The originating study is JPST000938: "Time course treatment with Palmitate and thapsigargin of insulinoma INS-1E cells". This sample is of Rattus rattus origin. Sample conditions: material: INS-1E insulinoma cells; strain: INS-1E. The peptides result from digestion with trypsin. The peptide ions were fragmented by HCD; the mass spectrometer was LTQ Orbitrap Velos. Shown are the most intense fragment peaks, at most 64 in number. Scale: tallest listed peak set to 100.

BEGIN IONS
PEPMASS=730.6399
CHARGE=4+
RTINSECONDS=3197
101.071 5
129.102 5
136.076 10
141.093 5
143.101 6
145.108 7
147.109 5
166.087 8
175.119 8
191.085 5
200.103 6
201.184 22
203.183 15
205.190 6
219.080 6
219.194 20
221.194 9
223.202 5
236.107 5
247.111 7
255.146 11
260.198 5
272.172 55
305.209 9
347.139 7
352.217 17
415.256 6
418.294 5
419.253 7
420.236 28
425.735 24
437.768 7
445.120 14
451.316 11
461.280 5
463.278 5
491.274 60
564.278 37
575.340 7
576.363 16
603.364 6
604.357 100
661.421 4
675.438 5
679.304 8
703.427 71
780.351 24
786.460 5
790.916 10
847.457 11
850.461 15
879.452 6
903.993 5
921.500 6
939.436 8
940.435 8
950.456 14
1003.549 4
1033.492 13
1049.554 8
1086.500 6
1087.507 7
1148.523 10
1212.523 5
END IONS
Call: [+304.2054]-DALVM[+15.9949]AQILK[+304.2054]DM[+15.9949]GITDYEPR
Conf.: 0.99
Precursor mass error: -1.3 ppm; Intensity explained: 67%; Bond coverage: 15 of 19; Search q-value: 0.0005; From protein: Transcription initiation factor TFIID subunit 9B (Taf9b, Q62880); Measured neutral mass: 2918.530 Da; Stretches of unproven order: L9-K10, D11-M12, G13-I14, Y17-E18
Peak identities: 101.071: imm(Q) | 136.076: imm(Y) | 175.119: y1 | 191.085: M[+15.9949]A-CO internal | 200.103: AQ internal | 219.080: M[+15.9949]A internal | 247.111: VM[+15.9949] internal | 255.146: y2-NH3 | 272.172: y2 | 305.209: intact tag | 347.139: M[+15.9949]AQ internal | 420.236: b1 | 463.278: a2 | 491.274: b2 | 564.278: y4 | 576.363: a3 | 604.357: b3 | 661.421: LK[+304.2054]D internal | 675.438: a4 | 679.304: y5 | 703.427: b4 | 780.351: y6 | 786.460: b5-CH4SO | 847.457: y12-CH4SO(2+) | 850.461: b5 | 879.452: y12(2+) | 921.500: b6 | 950.456: y8 | 1033.492: y9-CH4SO | 1049.554: b7 | 1148.523: y10-CH4SO | 1212.523: y10